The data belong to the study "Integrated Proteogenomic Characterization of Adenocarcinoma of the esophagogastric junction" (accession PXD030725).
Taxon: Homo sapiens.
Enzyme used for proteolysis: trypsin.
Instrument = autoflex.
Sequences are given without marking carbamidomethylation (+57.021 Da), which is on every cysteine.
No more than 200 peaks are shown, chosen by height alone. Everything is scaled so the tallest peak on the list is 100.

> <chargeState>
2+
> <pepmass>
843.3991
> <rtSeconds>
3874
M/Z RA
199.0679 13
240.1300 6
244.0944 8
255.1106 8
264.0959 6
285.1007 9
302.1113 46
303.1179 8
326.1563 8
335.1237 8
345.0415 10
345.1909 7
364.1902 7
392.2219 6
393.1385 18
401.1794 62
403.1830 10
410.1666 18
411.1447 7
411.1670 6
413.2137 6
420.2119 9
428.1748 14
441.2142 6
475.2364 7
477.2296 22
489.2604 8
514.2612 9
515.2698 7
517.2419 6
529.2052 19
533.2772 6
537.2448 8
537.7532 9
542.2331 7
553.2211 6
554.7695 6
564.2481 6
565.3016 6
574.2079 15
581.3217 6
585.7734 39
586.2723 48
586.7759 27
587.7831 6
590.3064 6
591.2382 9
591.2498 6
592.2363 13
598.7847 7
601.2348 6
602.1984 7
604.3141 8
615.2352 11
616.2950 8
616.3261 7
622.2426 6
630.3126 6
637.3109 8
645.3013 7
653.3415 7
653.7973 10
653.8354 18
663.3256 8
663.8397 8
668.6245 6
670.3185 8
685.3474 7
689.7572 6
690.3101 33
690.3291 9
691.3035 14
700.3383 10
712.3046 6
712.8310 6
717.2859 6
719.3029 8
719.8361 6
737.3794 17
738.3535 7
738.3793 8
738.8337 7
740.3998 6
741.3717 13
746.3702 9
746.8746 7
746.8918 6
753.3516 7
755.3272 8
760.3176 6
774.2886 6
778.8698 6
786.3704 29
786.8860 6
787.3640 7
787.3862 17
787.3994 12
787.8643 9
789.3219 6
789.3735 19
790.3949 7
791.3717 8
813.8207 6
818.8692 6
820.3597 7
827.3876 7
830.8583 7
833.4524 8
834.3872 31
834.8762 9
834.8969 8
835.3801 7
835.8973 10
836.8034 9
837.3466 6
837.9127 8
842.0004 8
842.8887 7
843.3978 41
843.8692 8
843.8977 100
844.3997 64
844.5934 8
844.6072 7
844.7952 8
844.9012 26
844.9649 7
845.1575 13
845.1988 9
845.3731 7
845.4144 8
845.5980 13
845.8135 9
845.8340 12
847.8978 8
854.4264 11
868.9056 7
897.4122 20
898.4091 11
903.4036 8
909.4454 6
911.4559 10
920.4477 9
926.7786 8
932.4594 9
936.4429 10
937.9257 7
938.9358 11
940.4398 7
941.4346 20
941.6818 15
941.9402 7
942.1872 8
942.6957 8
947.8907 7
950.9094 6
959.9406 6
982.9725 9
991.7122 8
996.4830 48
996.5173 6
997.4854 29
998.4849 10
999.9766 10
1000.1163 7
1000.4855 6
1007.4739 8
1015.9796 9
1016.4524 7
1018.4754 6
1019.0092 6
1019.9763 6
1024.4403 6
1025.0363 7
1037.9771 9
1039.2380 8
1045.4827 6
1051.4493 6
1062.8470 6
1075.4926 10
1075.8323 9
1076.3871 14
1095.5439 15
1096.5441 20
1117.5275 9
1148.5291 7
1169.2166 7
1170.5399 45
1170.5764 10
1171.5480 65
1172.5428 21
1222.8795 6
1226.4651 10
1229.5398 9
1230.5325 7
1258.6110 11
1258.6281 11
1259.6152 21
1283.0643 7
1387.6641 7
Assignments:
403.18,y4-NH3
410.17,b4-H2O
411.14,b4-NH3
411.17,b4-H2O iso1
420.21,y4
428.17,b4
477.23,y5
574.21,b5-NH3
590.31,y6
591.24,b5
690.31,b6
737.38,y7
738.38,y7 iso1
786.37,y14++
789.37,b7
834.39,parent-H2O++
834.88,parent-NH3++
835.38,parent-NH3++ iso1
843.40,parent++
897.41,y8
898.41,y8 iso1
996.48,y9
997.49,y9 iso1
998.48,y9 iso2
1095.54,y10
1258.61,y11
1387.66,y12
Ranked matches:
#1 NPSEYVVCFLGGSEK, probability 0.99
Modifications: only the fixed ones
Share of listed intensity explained: 20%
Bond coverage: 10 of 14
Species: Homo sapiens
Order taken from the database: P2-S3, G12-K15
Likely interfering peptide: DWVIPPISCPENEK, charge 2, m/z 842.40; its peaks: b2 302.11, b3 401.18, b4 514.26, y5 616.30, y10 1170.54